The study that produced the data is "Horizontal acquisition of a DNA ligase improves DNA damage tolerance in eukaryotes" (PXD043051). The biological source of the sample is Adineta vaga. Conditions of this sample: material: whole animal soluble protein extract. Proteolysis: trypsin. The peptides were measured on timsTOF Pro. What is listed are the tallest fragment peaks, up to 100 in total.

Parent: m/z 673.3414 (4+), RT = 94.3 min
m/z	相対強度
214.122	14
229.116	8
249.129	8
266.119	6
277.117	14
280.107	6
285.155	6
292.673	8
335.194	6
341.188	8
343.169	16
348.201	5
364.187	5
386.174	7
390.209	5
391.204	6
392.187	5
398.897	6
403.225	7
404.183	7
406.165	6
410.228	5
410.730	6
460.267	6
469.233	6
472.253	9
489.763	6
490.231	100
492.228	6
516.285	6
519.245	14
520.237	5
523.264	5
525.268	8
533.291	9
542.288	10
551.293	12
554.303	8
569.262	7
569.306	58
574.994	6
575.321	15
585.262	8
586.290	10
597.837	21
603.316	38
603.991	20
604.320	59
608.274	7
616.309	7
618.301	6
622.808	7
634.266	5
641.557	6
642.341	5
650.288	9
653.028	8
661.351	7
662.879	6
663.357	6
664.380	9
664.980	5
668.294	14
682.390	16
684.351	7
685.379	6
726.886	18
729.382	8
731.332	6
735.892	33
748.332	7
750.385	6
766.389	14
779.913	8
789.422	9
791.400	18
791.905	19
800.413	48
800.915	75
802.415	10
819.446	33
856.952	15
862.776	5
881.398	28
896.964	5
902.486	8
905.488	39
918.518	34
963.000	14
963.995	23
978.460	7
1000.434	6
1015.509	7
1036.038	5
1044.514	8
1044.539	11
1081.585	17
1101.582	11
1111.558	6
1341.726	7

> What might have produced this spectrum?
NVEFIYDPLEEFLYVHIPHTSK
Confidence in the match: very high, 99%

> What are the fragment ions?
490.231 → b4
800.915 → y13(2+)+i
569.306 → y5
800.413 → y13(2+)
905.488 → y15(2+)
603.316 → b5
918.518 → y8
819.446 → y7
735.892 → y12(2+)
881.398 → b7
597.837 → y10(2+)
603.991 → y15(3+)
791.905 → y13-17(2+)
726.886 → y12-18(2+)
791.400 → y13-18(2+)
1081.585 → y9
682.390 → y6
856.952 → y14(2+)
575.321 → a5
519.245 → int LEEF
214.122 → b2
277.117 → int EF
963.000 → y16(2+)
766.389 → b6
551.293 → y5-18
802.415 → y7-17
586.290 → b5-17
472.253 → y4
664.380 → y6-18
729.382 → int PLEEFL
1044.514 → y17(2+)
978.460 → b8
1341.726 → y11
406.165 → int EEF
335.194 → y3
285.155 → y5(2+)
398.897 → y10(3+)
410.730 → y7(2+)+i
469.233 → int PLEE
642.341 → y16(3+)
410.228 → y7(2+)
896.964 → y15-17(2+)

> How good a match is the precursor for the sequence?
Expected m/z 673.3430; deviation -2.3 ppm.

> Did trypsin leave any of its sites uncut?
Missed cleavages: none.